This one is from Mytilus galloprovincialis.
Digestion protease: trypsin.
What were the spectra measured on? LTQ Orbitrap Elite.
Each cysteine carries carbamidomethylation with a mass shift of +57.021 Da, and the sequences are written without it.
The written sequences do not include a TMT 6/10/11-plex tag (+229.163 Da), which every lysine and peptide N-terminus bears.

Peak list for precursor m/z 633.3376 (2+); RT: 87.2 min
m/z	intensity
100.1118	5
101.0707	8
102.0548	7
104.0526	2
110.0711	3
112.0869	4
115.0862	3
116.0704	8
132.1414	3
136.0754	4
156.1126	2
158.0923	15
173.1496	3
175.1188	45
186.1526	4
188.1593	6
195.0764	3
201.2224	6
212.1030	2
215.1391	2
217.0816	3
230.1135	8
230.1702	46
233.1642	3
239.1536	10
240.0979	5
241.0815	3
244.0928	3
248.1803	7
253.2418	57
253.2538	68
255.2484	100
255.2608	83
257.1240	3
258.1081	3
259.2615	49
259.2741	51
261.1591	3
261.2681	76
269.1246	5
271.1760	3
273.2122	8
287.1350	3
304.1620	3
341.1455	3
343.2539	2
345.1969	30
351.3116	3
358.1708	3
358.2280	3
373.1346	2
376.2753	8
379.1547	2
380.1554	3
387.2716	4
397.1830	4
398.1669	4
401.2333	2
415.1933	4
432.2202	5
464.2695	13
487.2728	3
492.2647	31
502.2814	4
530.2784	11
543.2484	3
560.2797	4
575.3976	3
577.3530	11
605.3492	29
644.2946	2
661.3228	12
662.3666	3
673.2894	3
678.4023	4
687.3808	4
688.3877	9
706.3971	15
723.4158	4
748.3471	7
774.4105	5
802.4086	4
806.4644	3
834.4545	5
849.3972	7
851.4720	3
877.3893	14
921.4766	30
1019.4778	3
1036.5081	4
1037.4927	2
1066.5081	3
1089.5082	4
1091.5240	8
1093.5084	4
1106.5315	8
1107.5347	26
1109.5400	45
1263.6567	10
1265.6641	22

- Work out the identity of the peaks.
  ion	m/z
y1	175.1188
y2	304.1620
y3	432.2202
y4	560.2797
y5	661.3228
y6	774.4105
y7	921.4766
b1	345.1969
b2	492.2647
b3	605.3492
b4	706.3971
b5	834.4545
y1-NH3	158.0923
y2-NH3	287.1350
y3-NH3	415.1933
y4-NH3	543.2484
y5-NH3	644.2946
b4-H2O	688.3877
a2	464.2695
a3	577.3530
a4	678.4023
a5	806.4644
parent	1265.6641
TQQ internal	358.1708
Q immonium	101.0707
E immonium	102.0548
R-NH3 immonium	112.0869
intact tag	230.1702

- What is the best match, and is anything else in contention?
  #1 DFLTQQER (99%)

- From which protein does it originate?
  LDLR chaperone MESD (MGAL_10B049479, A0A8B6DAX4), residues 166 to 173 (other genes whose proteins hold it: 1).

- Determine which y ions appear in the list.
  y1, y2, y3, y4, y5, y6 and y7.